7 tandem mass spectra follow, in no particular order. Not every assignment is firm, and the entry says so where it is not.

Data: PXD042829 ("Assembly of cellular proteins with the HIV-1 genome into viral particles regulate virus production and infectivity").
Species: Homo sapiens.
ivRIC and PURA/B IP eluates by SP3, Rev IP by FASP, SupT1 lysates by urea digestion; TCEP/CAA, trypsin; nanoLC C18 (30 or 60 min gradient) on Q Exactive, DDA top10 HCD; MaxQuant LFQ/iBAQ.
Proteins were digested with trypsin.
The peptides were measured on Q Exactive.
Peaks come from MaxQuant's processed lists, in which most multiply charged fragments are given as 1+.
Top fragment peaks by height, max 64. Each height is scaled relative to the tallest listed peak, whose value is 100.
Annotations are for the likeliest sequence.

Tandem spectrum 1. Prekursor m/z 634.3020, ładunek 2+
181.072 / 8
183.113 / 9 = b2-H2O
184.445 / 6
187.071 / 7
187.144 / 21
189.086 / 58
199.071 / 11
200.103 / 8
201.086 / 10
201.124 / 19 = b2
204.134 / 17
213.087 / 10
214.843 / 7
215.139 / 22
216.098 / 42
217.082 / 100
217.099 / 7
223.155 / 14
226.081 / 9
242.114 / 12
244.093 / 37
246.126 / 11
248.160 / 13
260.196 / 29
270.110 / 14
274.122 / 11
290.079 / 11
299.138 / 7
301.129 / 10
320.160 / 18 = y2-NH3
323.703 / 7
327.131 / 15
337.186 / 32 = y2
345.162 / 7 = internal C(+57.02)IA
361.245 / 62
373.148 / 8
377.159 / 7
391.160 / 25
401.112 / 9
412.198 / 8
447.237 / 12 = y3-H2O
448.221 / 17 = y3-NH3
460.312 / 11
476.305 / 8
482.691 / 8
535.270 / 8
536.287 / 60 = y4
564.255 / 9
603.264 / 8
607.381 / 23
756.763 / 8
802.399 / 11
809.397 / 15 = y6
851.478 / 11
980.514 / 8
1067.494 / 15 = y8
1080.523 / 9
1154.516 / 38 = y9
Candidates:
1. ISEEC(+57.02)IAQW(+3.99)K, 0.90
Monoisotopic mass: 1266.5914 Da | Taxon: Homo sapiens | Residues whose order the peaks leave open: C5-I6, A7-Q8, W9-K10

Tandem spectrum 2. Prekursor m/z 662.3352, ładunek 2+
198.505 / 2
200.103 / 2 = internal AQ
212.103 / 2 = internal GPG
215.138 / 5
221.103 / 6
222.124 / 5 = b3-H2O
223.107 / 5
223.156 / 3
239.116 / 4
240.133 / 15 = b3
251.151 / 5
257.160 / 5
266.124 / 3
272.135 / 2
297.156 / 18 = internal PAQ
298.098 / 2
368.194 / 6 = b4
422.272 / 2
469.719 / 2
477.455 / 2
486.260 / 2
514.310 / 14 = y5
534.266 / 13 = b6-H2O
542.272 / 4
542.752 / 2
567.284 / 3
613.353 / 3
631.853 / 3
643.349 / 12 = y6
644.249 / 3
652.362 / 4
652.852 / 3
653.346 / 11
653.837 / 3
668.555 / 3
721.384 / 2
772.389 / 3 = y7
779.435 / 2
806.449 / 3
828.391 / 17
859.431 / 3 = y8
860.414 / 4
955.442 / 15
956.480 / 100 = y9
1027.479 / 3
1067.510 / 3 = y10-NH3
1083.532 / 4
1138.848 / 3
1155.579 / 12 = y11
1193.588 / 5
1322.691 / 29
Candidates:
1. APAQPSEEGPGRK, 0.99
Monoisotopic mass: 1322.6579 Da | Taxon: Homo sapiens | Specificity: one end was not made by the enzyme | Residues whose order the peaks leave open: A1-P2, G9-K13

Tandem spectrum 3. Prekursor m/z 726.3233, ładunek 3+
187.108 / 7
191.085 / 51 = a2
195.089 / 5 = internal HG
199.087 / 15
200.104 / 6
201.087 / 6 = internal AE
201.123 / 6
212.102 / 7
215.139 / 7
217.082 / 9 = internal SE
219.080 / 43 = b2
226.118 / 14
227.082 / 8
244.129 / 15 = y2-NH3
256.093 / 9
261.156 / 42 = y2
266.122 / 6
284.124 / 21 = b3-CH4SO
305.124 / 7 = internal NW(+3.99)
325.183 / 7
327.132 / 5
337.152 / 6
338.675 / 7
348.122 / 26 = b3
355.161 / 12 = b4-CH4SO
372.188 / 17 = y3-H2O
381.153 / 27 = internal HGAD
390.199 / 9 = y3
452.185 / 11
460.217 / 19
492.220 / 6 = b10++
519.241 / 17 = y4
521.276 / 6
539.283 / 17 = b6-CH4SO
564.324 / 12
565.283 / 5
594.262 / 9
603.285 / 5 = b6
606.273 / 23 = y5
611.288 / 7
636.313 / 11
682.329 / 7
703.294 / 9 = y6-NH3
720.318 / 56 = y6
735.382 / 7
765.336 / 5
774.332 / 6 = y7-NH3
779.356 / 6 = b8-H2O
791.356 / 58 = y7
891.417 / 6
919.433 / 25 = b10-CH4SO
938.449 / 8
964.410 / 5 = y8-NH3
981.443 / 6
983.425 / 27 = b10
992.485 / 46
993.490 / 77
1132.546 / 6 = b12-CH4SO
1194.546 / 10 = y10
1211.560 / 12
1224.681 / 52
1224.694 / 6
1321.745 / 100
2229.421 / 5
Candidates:
1. M(+15.99)AEALAHGADVNW(+3.99)ANSEENK, 0.90
Monoisotopic mass: 2175.9491 Da | Taxon: Homo sapiens | Residues whose order the peaks leave open: M1-A2, A4-A6, H7-D10, V11-W13, N19-K20

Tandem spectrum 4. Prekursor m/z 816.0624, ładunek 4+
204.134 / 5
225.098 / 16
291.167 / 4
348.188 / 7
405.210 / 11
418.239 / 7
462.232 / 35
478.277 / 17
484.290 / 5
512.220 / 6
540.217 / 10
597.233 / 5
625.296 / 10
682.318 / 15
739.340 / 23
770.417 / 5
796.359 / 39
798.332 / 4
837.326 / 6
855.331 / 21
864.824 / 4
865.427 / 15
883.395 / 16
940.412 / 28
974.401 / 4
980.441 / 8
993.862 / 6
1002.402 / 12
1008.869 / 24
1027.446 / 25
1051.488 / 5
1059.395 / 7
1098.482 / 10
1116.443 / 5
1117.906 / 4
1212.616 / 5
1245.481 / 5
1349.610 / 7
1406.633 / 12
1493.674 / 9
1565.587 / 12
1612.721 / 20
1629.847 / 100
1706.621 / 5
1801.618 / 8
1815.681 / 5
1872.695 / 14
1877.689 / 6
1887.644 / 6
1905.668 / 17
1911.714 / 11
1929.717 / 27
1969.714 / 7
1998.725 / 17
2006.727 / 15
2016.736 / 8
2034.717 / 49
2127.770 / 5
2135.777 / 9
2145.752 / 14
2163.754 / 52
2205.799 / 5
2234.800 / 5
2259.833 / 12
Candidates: unassigned

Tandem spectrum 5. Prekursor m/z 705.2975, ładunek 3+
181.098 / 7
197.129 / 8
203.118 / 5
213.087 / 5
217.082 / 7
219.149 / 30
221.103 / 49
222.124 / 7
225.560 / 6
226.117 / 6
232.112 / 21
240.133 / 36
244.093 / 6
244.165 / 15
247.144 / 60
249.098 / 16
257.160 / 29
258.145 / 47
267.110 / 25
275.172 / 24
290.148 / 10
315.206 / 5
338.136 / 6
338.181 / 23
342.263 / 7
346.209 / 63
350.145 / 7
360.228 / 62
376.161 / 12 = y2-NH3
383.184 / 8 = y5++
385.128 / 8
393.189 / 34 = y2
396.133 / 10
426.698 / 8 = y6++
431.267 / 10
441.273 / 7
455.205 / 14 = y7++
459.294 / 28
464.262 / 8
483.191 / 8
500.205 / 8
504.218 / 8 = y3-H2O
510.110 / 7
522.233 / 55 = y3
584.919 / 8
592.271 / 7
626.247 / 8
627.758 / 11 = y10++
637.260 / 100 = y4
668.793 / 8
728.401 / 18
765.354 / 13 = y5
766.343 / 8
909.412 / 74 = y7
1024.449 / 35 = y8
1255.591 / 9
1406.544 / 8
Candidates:
1. AVEHM(+15.99)FETEDGSKDEW(+31.99)R, 0.85
Monoisotopic mass: 2112.8695 Da | Taxon: Homo sapiens | Residues whose order the peaks leave open: A1-E7, T8-E9, W16-R17

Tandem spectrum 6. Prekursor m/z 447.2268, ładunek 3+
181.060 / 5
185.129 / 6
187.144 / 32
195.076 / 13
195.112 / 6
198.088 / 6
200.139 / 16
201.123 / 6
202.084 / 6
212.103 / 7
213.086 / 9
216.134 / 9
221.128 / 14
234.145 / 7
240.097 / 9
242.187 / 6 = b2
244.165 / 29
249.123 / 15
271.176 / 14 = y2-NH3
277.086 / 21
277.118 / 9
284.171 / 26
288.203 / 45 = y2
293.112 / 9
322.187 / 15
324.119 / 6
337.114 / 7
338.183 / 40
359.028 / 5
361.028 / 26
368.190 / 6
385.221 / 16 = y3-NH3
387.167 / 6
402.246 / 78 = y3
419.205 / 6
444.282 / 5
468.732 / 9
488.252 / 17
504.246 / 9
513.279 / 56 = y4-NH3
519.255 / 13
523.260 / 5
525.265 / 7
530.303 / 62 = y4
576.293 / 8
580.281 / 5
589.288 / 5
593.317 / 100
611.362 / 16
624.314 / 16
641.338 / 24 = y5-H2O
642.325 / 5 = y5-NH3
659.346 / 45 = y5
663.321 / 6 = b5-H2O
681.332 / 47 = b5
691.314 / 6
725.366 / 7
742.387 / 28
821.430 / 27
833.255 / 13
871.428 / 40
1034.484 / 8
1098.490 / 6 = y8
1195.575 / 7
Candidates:
1. IKFEM(+31.99)EQNLR, 0.85
Monoisotopic mass: 1338.6602 Da | Taxon: Homo sapiens | Residues whose order the peaks leave open: I1-K2, F3-M5, L9-R10

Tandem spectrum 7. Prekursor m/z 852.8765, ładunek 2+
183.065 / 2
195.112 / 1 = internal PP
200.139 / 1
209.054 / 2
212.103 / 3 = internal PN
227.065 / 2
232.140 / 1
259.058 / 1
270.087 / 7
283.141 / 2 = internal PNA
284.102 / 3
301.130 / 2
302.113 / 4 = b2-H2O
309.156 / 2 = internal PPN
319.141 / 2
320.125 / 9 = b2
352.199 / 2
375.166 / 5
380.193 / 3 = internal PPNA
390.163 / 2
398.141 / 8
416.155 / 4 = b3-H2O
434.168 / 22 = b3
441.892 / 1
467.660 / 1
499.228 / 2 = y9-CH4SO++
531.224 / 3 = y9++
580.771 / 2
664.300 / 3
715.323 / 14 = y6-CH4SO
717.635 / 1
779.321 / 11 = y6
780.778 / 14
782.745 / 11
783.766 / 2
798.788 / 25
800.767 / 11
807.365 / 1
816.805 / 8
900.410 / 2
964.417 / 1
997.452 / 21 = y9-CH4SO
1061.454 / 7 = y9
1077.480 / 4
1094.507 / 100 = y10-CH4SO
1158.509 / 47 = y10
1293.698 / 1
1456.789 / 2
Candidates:
1. EW(+3.99)NLPPNAPAC(+57.02)M(+15.99)ER, 0.90
Monoisotopic mass: 1703.7396 Da | Taxon: Homo sapiens | Residues whose order the peaks leave open: E1-W2, P6-A8, P9-R14